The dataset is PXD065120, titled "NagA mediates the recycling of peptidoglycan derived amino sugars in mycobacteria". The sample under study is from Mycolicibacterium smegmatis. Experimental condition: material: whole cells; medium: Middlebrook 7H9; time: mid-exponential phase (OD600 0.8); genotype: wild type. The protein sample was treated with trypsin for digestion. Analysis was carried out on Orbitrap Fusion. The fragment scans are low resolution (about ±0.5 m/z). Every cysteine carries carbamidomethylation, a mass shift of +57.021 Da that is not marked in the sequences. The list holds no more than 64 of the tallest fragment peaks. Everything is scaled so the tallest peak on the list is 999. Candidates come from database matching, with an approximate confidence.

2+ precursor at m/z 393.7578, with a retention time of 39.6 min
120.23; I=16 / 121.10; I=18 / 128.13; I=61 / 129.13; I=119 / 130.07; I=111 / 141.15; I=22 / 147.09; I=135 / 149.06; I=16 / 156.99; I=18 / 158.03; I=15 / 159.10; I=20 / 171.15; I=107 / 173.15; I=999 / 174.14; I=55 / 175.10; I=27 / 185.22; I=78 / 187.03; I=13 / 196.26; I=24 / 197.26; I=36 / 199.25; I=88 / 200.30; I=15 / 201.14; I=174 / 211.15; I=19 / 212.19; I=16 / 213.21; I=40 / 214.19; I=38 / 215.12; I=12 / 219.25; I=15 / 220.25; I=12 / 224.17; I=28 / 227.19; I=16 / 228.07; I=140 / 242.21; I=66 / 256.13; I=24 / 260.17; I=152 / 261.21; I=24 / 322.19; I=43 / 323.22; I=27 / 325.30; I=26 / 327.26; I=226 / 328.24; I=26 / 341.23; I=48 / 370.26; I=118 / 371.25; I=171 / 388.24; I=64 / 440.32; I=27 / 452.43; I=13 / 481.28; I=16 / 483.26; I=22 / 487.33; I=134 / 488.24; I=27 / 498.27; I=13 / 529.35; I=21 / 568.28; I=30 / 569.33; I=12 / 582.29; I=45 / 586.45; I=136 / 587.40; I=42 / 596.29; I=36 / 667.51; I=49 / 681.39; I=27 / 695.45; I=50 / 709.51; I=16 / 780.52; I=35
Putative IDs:
1) SLVVQLK	99%
Modifications: none; Molecular formula: C36H67N9O10; Monoisotopic mass: 785.5011 Da; Precursor error: -0.1 ppm; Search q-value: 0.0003; Observed mass: 785.501 Da; Residues the ladder does not order: S1-L2
Peak assignments: 173.15: a2, 201.14: b2, 371.25: y3-17 or a4, 260.17: y2, 586.45: y5, 147.09: y1, 487.33: y4, 129.13: y1-18, 370.26: y3-18, 242.21: y2-18, 388.24: y3, 587.40: y5 13C, 488.24: y4 13C